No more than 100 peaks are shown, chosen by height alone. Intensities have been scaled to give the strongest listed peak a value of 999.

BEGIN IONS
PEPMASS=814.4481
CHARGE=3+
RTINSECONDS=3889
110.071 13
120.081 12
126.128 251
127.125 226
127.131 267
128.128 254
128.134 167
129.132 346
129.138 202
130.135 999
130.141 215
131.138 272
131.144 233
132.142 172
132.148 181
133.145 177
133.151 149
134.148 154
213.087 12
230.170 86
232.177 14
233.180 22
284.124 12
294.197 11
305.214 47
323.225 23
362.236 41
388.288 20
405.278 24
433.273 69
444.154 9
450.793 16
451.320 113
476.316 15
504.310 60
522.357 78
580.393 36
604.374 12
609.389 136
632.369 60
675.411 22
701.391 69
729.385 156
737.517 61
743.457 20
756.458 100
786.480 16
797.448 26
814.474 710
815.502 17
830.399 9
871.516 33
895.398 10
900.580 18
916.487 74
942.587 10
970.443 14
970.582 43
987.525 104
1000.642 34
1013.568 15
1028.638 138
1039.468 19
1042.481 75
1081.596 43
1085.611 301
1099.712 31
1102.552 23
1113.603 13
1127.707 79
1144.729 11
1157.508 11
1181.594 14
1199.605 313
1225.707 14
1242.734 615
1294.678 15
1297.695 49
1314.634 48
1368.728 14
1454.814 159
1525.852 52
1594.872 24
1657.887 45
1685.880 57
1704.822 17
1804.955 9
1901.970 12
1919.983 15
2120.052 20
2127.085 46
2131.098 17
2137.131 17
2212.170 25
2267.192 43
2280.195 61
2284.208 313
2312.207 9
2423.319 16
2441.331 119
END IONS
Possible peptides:
1. (+304.21)-K(+304.21)YQVDPDAC(+57.02)FSAK(+304.21), 0.99
Chemical formula: C91[13C]21H176N20[15N]6O31S
Backbone bonds with an ion: 12 of 12
Neutral mass: 2440.322 Da
Cleavage: one end was not made by the enzyme
Order taken from the database: none
Marked peaks:
- 120.081: imm F
- 126.128: reporter
- 127.125: reporter
- 127.131: reporter
- 128.128: reporter
- 128.134: reporter
- 129.132: reporter
- 129.138: reporter
- 130.135: reporter
- 130.141: reporter
- 131.138: reporter
- 131.144: reporter
- 132.142: reporter
- 132.148: reporter
- 133.145: reporter
- 133.151: reporter
- 134.148: reporter
- 213.087: DP internal
- 284.124: PDA internal
- 305.214: whole tag
- 444.154: PDAC(+57.02) internal
- 450.793: b2(2+)
- 451.320: y1
- 522.357: y2
- 609.389: y3
- 737.517: b1
- 756.458: y4
- 900.580: b2
- 916.487: y5
- 987.525: y6
- 1000.642: a3
- 1028.638: b3
- 1099.712: a4
- 1102.552: y7
- 1127.707: b4
- 1181.594: y8-H2O
- 1199.605: y8
- 1225.707: b5-NH3
- 1242.734: b5
- 1314.634: y9
- 1454.814: b7
- 1525.852: b8
- 1657.887: a9
- 1685.880: b9
- 1704.822: y12
- 1901.970: b11-H2O
- 1919.983: b11
- 2441.331: prec

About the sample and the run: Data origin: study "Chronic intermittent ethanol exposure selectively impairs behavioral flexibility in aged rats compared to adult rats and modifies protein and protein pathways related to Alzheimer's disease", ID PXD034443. The origin of the sample is Rattus norvegicus. The sample: material: hippocampus; time: young adult (8 weeks old at start); tmt mix: ethanol gavage and water gavage rats; fraction: 9. The digesting enzyme was trypsin. Instrument: Q Exactive HF.